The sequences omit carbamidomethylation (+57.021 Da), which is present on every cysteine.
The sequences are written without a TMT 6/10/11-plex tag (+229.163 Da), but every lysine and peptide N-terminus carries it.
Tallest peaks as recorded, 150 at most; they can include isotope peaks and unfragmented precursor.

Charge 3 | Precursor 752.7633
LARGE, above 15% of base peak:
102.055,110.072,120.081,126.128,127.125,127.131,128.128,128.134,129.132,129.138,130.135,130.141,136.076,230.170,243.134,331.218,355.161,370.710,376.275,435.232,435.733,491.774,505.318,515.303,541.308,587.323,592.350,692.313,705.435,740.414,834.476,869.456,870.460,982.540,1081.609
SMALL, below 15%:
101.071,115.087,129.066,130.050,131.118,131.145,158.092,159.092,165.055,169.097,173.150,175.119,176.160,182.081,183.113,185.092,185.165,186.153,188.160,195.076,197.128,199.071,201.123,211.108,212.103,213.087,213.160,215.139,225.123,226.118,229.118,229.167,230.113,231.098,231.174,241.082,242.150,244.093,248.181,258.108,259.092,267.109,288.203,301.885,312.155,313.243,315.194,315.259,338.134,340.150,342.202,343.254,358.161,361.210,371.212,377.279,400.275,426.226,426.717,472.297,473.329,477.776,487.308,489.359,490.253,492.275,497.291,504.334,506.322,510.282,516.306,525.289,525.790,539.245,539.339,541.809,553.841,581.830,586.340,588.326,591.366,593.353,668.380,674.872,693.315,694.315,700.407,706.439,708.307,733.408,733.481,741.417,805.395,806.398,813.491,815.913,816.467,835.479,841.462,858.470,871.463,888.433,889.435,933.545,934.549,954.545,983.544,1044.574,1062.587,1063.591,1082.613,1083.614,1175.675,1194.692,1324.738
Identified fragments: 376.275 y1 +K, 505.318 y2 +E, 592.350 y3 +S, 705.435 y4 +L, 834.476 y5 +E, 933.545 y6 +V, 1062.587 y7 +E, 1175.675 y8 +L, 331.218 b1 +T, 515.303 b3 +PS, 740.414 b5 +PQ, 869.456 b6 +E, 982.540 b7 +I, 1081.609 b8 +V, 1194.692 b9 +L, 816.467 y5-18, 1044.574 y7-18, 497.291 b3-18, 400.275 a2, 487.308 a3, 841.462 a6, 954.545 a7, 183.113 int. LS-18, 185.092 int. PS, 185.165 int. IV-28, 201.123 int. LS, 211.108 int. EV-18, 213.160 int. IV, 215.139 int. EI-28, 225.123 int. EI-18, 226.118 int. PQ, 229.118 int. EV, 230.113 int. QE-28, 243.134 int. EI, 258.108 int. QE, 340.150 int. EVE-18, 342.202 int. EIV, 355.161 int. PQE, 358.161 int. EVE, 539.245 int. PSPQE, 101.071 imm. Q, 102.055 imm. E, 230.170 cleaved tag, 126.128 reporter ion, 127.125 reporter ion, 127.131 reporter ion, 128.128 reporter ion, 128.134 reporter ion, 129.132 reporter ion, 129.138 reporter ion, 130.135 reporter ion, 130.141 reporter ion, 131.145 reporter ion, 231.174 cleaved tag 13C, 377.279 y1 13C, 506.322 y2 13C, 516.306 b3 13C, 593.353 y3 13C, 706.439 y4 13C, 741.417 b5 13C, 835.479 y5 13C, 870.460 b6 13C, 871.463 b6 13C2, 934.549 y6 13C, 983.544 b7 13C, 1063.591 y7 13C, 1082.613 b8 13C, 1083.614 b8 13C2
Matches:
#1 TPSPQEIVLEVELSEK (prob. 99%)
Calculated monoisotopic mass: 2255.2666 Da
Error: +0.6 ppm
Explained intensity: 70%
Cleavages seen: 13 of 15
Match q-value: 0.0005
Stretches of unproven order: P2-S3, P4-Q5

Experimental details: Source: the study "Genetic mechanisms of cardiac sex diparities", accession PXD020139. Material from Mus musculus was analysed. Sample conditions: material: heart; mixed conditions: sexes and strains or genotypes in one TMT set; fraction: 3. The protease here was trypsin. Fragmentation was carried out by HCD, with Q Exactive HF as the instrument.